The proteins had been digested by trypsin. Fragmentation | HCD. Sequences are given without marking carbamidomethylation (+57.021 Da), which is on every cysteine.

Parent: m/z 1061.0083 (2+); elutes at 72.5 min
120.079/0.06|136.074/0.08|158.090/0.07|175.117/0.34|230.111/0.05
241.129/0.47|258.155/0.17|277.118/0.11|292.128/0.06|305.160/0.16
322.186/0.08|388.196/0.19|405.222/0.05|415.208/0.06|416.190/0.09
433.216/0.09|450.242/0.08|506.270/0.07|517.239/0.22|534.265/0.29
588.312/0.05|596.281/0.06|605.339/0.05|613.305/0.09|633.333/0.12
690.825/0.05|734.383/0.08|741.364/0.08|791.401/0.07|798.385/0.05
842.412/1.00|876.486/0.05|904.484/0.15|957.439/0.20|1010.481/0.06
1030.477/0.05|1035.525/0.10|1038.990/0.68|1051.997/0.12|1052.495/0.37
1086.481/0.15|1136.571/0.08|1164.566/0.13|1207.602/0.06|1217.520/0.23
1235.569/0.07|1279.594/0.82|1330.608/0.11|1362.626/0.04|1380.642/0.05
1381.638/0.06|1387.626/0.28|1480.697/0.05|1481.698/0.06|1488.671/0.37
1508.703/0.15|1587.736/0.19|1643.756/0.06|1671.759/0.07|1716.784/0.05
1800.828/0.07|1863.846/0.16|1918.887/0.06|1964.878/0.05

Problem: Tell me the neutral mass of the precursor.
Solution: 2120.002 Da, obtained as 2 × (m/z − 1.00728).

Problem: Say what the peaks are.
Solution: immonium F at 120.079 | immonium Y at 136.074 | y1-17 at 158.090 | y1 at 175.117 | internal TQ at 230.111 | b2-17 at 241.129 | b2 at 258.155 | internal FE at 277.118 | internal QY at 292.128 | y2-17 at 305.160 | y2 at 322.186 | b3-17 at 388.196 | b3 at 405.222 | y3-17 at 433.216 | y3 at 450.242 | a4 at 506.270 | b4-17 at 517.239 | b4 at 534.265 | y4-17 at 596.281 | a5 at 605.339 | y4 at 613.305 | b5 at 633.333 | b12^2+ at 690.825 | b6 at 734.383 | y5 at 741.364 | b7 at 791.401 | y6 at 842.412 | a8 at 876.486 | b8 at 904.484 | y7 at 957.439 | y16^2+ at 1010.481 | b9 at 1035.525 | prec-18^2+ at 1051.997 | prec-17^2+ at 1052.495 | y8 at 1086.481 | a10 at 1136.571 | b10 at 1164.566 | y9 at 1217.520 | b11 at 1279.594 | y10 at 1330.608 | b12-18 at 1362.626 | b12 at 1380.642 | b12 13C at 1381.638 | y11 at 1387.626 | a13 at 1480.697 | a13 13C at 1481.698 | y12 at 1488.671 | b13 at 1508.703 | y13 at 1587.736 | a14 at 1643.756 | b14 at 1671.759 | y14 at 1716.784 | y15 at 1863.846

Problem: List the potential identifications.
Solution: {"TRFEVTGLMEDTQYQFR": "near certain"}

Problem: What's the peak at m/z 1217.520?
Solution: The peak at m/z 1217.520 is y9: the last 9 residues (MEDTQYQFR), charge 1+.